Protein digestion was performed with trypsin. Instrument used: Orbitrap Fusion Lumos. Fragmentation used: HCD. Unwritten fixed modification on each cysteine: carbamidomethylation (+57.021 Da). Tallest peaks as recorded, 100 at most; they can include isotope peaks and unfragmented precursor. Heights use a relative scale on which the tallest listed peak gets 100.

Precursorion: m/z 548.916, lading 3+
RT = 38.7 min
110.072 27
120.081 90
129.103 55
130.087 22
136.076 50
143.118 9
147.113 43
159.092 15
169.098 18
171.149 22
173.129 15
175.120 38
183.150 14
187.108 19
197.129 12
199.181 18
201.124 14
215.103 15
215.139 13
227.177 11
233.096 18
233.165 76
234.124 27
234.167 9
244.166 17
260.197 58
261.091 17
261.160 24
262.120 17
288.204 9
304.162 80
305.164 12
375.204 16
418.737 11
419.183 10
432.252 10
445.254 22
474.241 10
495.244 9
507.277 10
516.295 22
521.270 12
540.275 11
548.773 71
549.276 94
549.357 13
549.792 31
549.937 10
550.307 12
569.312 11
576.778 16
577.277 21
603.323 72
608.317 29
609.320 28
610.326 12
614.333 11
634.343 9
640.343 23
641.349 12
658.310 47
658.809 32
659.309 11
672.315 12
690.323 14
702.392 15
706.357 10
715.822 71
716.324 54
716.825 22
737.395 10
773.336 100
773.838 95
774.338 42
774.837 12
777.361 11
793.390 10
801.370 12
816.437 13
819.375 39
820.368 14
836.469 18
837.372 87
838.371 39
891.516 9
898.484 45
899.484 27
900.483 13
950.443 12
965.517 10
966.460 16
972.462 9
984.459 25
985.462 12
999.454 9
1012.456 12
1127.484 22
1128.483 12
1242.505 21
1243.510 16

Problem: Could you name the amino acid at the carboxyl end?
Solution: R, that is, arginine.

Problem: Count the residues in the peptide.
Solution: Residues: 12.

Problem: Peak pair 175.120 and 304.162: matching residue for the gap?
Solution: Subtraction gives 129.042, which matches the residue mass of glutamate (E) (129.043).

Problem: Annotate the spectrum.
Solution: immonium Y 136.076 | immonium W 159.092 | y1+ 175.120 | a2+ 187.108 | b2+ 215.103 | y2+ 304.162 | y2+ isotope 305.164 | y7++ 495.244 | y8++ 576.778 | y8++ isotope 577.277 | y9++ 658.310 | y9++ isotope 658.809 | y9++ 2nd isotope 659.309 | y5-H2O+ 672.315 | y5+ 690.323 | y10++ 715.822 | y10++ isotope 716.324 | y10++ 2nd isotope 716.825 | y11++ 773.336 | y11++ isotope 773.838 | y11++ 2nd isotope 774.338 | y11++ 3rd isotope 774.837 | y7-NH3+ 972.462

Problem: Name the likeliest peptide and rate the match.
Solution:
  VDDYYWLRDDER: very strong, 99%

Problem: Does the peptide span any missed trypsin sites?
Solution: Yes, 1; the enzyme did not cut after R8.